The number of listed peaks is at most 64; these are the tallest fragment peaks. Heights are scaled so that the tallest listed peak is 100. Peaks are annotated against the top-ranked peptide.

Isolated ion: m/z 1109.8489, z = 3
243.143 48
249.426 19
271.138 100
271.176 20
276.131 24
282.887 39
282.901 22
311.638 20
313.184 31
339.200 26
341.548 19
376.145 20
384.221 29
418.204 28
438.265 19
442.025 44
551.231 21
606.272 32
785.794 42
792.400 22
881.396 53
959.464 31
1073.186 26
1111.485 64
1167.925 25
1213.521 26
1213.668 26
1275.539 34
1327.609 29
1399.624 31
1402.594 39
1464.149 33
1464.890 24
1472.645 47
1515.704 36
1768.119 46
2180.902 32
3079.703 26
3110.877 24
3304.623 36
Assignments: 606.272 = y(5); 881.396 = y(7) +FQ; 1111.485 = y(9) +TE; 1402.594 = y(11) +QY; 1515.704 = y(12) +I; 1472.645 = y(25)²⁺; 271.138 = b(4); 384.221 = b(5) +I; 1464.149 = y(25)-NH3²⁺; 243.143 = a(4); 339.200 = int(PIQ)
Peptide: GAAAIFMMQLDDHLGGSPIQYTEFQNEESK
Reliability: possible
Measured neutral mass: 3326.525 Da

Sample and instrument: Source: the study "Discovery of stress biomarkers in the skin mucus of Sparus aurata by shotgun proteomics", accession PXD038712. Sample species: Sparus aurata. Sample conditions: material: skin mucus; treatment: repeated net-handling. Peptides were generated by digestion with trypsin. Acquisition was done on Q Exactive.